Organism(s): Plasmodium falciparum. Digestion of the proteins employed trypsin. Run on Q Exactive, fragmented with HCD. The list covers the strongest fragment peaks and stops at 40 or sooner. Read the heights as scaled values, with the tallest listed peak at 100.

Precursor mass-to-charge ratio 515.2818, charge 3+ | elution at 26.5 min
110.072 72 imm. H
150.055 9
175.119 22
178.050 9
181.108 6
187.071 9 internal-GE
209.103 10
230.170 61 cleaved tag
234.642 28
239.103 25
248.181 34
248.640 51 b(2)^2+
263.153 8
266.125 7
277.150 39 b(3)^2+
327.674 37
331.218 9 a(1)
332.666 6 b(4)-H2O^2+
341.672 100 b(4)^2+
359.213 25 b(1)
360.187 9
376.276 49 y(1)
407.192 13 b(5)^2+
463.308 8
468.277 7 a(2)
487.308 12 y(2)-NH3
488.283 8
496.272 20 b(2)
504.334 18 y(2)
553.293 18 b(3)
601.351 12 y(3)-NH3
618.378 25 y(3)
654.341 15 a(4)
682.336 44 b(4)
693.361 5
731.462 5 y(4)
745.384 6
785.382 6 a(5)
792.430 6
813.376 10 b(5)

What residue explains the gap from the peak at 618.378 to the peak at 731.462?
Spacing 113.084 -> leucine or isoleucine (L/I), residue mass 113.084.

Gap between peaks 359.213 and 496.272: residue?
A residue mass of 137.059, that of histidine (H), matches the observed gap of 137.059.

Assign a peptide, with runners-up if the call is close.
[TMT6plex]-EHGEMLNQK[TMT6plex]
Confidence: 99%
Other contenders: none